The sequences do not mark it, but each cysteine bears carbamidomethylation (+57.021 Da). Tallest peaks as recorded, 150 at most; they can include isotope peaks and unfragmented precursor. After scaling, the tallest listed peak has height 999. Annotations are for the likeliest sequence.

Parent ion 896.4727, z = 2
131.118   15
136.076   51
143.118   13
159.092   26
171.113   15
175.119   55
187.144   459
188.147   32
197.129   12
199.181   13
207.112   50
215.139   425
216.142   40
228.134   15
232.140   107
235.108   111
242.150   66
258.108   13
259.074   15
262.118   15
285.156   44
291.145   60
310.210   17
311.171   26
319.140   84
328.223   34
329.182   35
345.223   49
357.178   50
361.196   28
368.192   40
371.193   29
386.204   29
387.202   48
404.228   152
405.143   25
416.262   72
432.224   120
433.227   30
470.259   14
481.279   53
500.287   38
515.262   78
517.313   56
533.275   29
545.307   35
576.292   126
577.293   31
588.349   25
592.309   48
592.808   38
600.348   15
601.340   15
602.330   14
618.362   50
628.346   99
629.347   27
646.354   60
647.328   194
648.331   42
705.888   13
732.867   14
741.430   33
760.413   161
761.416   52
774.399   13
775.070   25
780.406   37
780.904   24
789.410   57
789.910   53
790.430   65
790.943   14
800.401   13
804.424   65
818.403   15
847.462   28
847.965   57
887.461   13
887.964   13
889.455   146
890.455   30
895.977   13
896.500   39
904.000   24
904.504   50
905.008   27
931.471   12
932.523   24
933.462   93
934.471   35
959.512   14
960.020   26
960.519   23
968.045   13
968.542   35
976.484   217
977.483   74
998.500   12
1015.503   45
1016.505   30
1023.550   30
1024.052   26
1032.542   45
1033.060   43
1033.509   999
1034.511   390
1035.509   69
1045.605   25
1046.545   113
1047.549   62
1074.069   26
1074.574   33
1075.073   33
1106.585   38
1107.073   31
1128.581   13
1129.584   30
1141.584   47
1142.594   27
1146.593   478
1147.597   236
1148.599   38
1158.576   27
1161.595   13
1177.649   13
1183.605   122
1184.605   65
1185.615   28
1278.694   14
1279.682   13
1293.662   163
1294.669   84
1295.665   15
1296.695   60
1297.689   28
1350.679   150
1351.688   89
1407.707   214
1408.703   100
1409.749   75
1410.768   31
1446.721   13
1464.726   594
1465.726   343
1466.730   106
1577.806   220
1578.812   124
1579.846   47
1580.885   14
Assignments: 175.119 [y1], 232.140 [y2], 345.223 [y3], 416.262 [y4], 576.292 [y5], 647.328 [y6], 760.413 [y7], 889.455 [y8], 976.484 [y9], 1033.509 [y10], 1146.593 [y11], 1293.662 [y12], 1350.679 [y13], 1407.707 [y14], 1464.726 [y15], 732.867 [y15²⁺], 1577.806 [y16], 789.410 [y16²⁺], 215.139 [b2], 328.223 [b3], 646.354 [b7], 1032.542 [b11], 1015.503 [y10-H2O], 1128.581 [y11-H2O], 1446.721 [y15-H2O], 780.406 [y16-H2O²⁺], 197.129 [b2-H2O], 310.210 [b3-H2O], 481.279 [b6-H2O], 628.346 [b7-H2O], 741.430 [b8-H2O], 187.144 [a2], 618.362 [a7], 887.461 [prec-H2O²⁺], 143.118 [internal-IG-CO], 171.113 [internal-IG], 228.134 [internal-IGG], 242.150 [internal-ALG], 262.118 [internal-GGF], 285.156 [internal-IGGG], 319.140 [internal-GGGF], 188.147 [a2 13C], 216.142 [b2 13C], 577.293 [y5 13C], 629.347 [b7-H2O 13C], 648.331 [y6 13C], 761.416 [y7 13C], 780.904 [y16-H2O²⁺ 13C], 789.910 [y16²⁺ 13C], 887.964 [prec-H2O²⁺ 13C], 890.455 [y8 13C], 977.483 [y9 13C], 1016.505 [y10-H2O 13C], 1034.511 [y10 13C], 1035.509 [y10 13C2], 1147.597 [y11 13C], 1148.599 [y11 13C2], 1294.669 [y12 13C], 1295.665 [y12 13C2], 1351.688 [y13 13C], 1408.703 [y14 13C], 1465.726 [y15 13C], 1466.730 [y15 13C2], 1578.812 [y16 13C]
First choice: TIIGGGFLGSELACALGR (99%)
Modified residues: only the fixed ones; Monoisotopic mass: 1790.9349 Da; Backbone bonds with an ion: 16 of 17; Source protein: Apoptosis-inducing factor 1, mitochondrial (AIFM1, O95831); Residues: 304-321; Species: Homo sapiens; Observed mass: 1790.931 Da; Order taken from the database: T1-I2

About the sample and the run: Source organism: Homo sapiens. The sample: run type: fraction series; strain: Hep3B; material: cells; health: hepatocellular carcinoma; method: Q Exactive, data-dependent LC-MS/MS; fraction: fraction 17. MS/MS fragmentation: HCD.